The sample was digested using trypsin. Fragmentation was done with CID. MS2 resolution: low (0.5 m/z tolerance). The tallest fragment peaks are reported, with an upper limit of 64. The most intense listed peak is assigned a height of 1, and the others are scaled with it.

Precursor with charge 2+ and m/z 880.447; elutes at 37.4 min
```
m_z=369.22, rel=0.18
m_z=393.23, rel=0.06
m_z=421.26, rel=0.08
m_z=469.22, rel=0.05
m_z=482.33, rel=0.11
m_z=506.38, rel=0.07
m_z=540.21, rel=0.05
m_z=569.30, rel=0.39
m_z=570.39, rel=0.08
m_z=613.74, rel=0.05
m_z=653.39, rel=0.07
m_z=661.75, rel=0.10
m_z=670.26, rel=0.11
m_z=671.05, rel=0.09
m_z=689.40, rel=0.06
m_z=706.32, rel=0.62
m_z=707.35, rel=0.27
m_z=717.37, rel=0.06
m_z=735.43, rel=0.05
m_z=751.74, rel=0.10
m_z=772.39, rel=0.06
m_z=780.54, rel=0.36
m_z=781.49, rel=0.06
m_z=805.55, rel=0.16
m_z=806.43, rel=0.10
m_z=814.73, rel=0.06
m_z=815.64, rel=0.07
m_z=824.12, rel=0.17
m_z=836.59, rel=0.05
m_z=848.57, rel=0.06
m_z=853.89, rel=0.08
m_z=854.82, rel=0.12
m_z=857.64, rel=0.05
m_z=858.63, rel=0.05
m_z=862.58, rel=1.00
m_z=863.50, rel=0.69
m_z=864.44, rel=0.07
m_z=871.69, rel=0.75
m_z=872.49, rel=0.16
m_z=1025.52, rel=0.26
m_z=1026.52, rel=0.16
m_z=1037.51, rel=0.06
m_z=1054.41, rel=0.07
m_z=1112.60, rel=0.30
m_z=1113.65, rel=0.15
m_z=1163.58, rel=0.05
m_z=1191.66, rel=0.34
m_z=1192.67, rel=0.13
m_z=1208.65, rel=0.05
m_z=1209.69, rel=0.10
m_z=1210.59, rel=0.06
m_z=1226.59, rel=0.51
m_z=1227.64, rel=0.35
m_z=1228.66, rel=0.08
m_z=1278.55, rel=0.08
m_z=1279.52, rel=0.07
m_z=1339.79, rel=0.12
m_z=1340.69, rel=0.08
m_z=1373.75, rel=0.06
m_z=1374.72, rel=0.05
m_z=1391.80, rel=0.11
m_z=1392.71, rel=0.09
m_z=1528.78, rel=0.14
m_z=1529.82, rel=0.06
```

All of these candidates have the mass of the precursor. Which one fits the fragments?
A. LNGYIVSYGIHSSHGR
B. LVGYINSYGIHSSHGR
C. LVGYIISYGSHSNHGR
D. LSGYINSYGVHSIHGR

It is D, LSGYINSYGVHSIHGR. Totals of matched b and y ions: 4 for A, 4 for B, 6 for C and 22 for D.

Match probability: 99%
Peak labels:
| m/z | ion |
|---|---|
| 369.22 | y_3 |
| 482.33 | y_4 |
| 569.30 | y_5 |
| 706.32 | y_6 |
| 805.55 | y_7 |
| 862.58 | y_8 |
| 1025.52 | y_9 |
| 1112.60 | y_10 |
| 1226.59 | y_11 |
| 1339.79 | y_12 |
| 670.26 | y_12²⁺ |
| 780.54 | y_14²⁺ |
| 824.12 | y_15²⁺ |
| 421.26 | b_4 |
| 735.43 | b_7 |
| 1054.41 | b_10 |
| 1191.66 | b_11 |
| 1278.55 | b_12 |
| 1391.80 | b_13 |
| 1528.78 | b_14 |
| 689.40 | y_6-NH3 |
| 1208.65 | y_11-H2O |
| 1209.69 | y_11-NH3 |
| 717.37 | b_7-H2O |
| 1037.51 | b_10-NH3 |
| 1373.75 | b_13-H2O |
| 393.23 | a_4 |
| 506.38 | a_5 |
| 1163.58 | a_11 |
| 871.69 | prec-H2O²⁺ |
| 570.39 | y_5 13C |
| 707.35 | y_6 13C |
| 806.43 | y_7 13C |
| 863.50 | y_8 13C |
| 1026.52 | y_9 13C |
| 1113.65 | y_10 13C |
| 1192.67 | b_11 13C |
| 1210.59 | y_11-NH3 13C |
| 1227.64 | y_11 13C |
| 1279.52 | b_12 13C |
| 1340.69 | y_12 13C |
| 1392.71 | b_13 13C |
| 1529.82 | b_14 13C |